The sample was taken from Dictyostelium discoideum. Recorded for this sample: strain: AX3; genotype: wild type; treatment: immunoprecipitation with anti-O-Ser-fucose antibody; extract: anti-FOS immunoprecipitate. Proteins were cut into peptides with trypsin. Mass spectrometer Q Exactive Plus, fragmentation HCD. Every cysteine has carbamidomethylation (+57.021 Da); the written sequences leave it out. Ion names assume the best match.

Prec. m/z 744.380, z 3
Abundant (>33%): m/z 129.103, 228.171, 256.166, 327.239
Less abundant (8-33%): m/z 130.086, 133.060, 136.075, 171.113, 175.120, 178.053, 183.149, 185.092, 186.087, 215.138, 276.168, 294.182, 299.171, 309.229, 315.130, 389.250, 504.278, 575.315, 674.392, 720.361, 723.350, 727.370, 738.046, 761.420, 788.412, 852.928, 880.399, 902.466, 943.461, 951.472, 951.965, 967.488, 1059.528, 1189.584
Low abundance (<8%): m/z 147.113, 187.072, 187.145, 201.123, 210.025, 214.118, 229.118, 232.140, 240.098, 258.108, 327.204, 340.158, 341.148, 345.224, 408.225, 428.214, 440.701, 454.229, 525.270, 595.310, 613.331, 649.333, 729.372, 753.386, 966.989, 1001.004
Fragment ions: 147.113 = y1 +K, 294.182 = y2 +F, 613.331 = y5 +GYV, 1189.584 = y10, 595.310 = y10^2+, 788.412 = y14^2+, 852.928 = y15^2+ +E, 902.466 = y16^2+ +V, 966.989 = y17^2+ +E, 1059.528 = y19^2+ +GQ, 171.113 = b2 +IG, 299.171 = b3 +Q, 428.214 = b4 +E, 727.370 = b7 +VEA, 129.103 = y1-H2O, 130.086 = y1-NH3, 315.130 = int. GQE, 136.075 = imm Y, 967.488 = y17^2+ 13C
Matches:
1) IGQEVEATTLGDEFKGYVFK (prob. 99%)
PTMs: none
Elemental formula: C102H155N23O33
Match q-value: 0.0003
Observed mass: 2230.118 Da